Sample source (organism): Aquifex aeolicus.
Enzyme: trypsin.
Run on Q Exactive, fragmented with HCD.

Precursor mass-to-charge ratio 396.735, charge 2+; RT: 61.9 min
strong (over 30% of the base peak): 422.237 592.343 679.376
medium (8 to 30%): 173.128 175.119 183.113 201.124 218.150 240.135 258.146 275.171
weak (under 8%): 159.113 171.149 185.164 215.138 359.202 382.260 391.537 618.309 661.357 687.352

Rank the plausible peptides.
LSGIFGAK
Assignment confidence: high, 99%

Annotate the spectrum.
a2 = 173.128, b2-H2O = 183.113, b2 = 201.124, y2 = 218.150, b3-H2O = 240.135, b3 = 258.146, y3 = 275.171, y4 = 422.237, y6 = 592.343, y7-H2O = 661.357, y7 = 679.376